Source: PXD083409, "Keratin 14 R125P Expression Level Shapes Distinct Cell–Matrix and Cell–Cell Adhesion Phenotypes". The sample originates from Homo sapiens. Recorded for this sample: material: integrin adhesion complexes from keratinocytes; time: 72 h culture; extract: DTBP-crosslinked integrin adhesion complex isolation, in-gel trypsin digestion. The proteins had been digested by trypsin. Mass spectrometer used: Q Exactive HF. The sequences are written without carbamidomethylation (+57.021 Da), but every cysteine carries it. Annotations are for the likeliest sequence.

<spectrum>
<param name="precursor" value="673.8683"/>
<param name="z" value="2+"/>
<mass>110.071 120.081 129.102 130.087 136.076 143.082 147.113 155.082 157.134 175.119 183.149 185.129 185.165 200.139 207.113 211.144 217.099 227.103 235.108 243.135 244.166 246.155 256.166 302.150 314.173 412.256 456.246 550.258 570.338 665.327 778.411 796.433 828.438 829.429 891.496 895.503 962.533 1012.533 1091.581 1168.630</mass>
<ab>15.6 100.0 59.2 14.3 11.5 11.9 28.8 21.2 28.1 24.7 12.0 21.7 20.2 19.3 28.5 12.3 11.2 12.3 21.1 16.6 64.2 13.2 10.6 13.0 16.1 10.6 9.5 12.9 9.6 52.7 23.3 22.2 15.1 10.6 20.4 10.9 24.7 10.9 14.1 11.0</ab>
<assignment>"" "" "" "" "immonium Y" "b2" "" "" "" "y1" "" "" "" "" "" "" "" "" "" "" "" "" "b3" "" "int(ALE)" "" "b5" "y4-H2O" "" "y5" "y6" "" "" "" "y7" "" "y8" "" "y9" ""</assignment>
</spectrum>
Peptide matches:
- AALEALLPYTER	almost certain
PTMs: none
Monoisotopic mass: 1345.7242 Da
Precursor mass error: -1.6 ppm
Matched intensity: 27%
Cleavages seen: 7 of 11
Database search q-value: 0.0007
Species: Homo sapiens
Neutral mass: 1345.722 Da
Order taken from the database: P8-E11